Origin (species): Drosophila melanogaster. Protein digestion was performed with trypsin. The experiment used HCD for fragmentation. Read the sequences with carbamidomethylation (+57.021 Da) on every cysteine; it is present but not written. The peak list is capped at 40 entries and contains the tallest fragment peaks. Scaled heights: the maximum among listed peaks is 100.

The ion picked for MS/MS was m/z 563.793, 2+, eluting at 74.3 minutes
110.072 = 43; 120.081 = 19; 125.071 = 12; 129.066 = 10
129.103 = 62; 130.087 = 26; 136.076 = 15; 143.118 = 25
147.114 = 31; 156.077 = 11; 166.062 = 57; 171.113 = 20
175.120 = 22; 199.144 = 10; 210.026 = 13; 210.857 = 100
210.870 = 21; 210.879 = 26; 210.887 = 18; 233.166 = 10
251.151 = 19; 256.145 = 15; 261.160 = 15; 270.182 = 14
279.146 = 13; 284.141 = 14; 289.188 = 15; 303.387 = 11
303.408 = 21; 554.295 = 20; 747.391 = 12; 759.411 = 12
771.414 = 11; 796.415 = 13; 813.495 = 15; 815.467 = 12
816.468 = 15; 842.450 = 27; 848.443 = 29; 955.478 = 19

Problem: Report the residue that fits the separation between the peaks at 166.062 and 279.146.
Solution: Observed difference: 113.084. Matching residue: leucine or isoleucine (L/I). Residue mass: 113.084.

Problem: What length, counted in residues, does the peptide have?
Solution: Residue count: 10.

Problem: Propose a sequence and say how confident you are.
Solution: [Formyl]-HLTTEIDAAK
P(correct): 0.90

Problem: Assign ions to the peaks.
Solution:
110.072: Imm-H
129.103: y1-H2O
130.087: y1-NH3
147.114: y1
166.062: b1
251.151: a2
279.146: b2
289.188: y3
747.391: y7
848.443: y8

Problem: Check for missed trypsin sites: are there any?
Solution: Count: 0.